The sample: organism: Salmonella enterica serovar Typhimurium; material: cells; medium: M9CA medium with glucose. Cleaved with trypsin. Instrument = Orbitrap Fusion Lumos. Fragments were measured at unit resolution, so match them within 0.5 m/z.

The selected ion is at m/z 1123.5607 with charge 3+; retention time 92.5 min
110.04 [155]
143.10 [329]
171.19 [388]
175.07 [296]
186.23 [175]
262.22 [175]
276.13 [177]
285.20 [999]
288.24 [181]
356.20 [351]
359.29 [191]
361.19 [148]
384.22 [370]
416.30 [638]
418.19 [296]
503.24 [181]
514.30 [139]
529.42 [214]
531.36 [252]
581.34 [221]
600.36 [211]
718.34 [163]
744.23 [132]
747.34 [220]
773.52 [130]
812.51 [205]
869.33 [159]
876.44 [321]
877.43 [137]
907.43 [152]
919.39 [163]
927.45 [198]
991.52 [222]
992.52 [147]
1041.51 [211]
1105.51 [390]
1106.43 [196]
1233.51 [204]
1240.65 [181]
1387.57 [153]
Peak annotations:
* 175.07 = y1
* 288.24 = y2
* 359.29 = y3
* 416.30 = y4
* 529.42 = y5
* 600.36 = y6
* 747.34 = y7
* 876.44 = y8
* 991.52 = y9
* 1105.51 = y10
* 171.19 = b2
* 285.20 = b3
* 384.22 = b4
* 531.36 = b5
* 773.52 = b7
* 514.30 = b5-NH3
* 143.10 = a2
* 110.04 = imm H
* 877.43 = y8 M+1
* 992.52 = y9 M+1
* 1106.43 = y10 M+1
ID: GLNVM(+15.99)QNLLTAHPDVQAVFAQNDEM(+15.99)ALGALR
Confidence: secure
Formula: C144H234N42O47S2
Error: -1.5 ppm
Share of listed intensity explained: 63%
Cleavages seen: 15 of 30
Neutral mass: 3367.660 Da